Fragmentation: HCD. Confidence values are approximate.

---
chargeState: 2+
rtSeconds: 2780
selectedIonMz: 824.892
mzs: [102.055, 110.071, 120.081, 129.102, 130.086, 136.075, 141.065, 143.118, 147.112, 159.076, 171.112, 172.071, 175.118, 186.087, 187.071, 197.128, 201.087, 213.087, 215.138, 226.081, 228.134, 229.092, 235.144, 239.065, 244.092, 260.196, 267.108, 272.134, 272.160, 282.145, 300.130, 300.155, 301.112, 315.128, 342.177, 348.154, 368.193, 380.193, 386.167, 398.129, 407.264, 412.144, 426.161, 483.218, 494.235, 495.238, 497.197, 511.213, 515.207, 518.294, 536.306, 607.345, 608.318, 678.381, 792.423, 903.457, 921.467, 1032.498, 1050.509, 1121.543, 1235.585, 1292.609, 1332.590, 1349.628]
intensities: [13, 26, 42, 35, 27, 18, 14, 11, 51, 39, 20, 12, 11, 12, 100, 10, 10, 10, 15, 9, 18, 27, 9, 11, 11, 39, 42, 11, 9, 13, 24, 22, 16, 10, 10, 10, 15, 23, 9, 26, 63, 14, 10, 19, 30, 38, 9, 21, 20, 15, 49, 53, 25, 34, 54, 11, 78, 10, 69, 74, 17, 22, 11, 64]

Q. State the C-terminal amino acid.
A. Lysine, symbol K.

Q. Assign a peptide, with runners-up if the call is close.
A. GEIGGNAEENAAEFLK
Match probability: 99%

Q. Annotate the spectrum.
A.
102.06  E immonium
120.08  F immonium
129.10  y1-H2O
130.09  y1-NH3
143.12  internal-IG-CO
147.11  y1
159.08  a2
171.11  internal-IG
172.07  internal-GN
186.09  internal-NA
187.07  b2
201.09  internal-AE
226.08  internal-EN-H2O
228.13  internal-IGG
229.09  internal-GGN
244.09  internal-EN
260.20  y2
272.16  a3
282.15  b3-H2O
300.13  internal-GGNA
300.16  b3
315.13  internal-NAE
342.18  internal-IGGN
348.15  internal-AEF
386.17  internal-ENAA
407.26  y3
511.21  b6-NH3
518.29  y4-H2O
536.31  y4
607.35  y5
678.38  y6
792.42  y7
903.46  y8-H2O
921.47  y8
1032.50  y9-H2O
1050.51  y9
1121.54  y10
1235.59  y11
1292.61  y12
1349.63  y13

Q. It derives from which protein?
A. Succinate--CoA ligase [ADP/GDP-forming] subunit alpha, mitochondrial (SUCLG1, P53597), residues 256 to 271.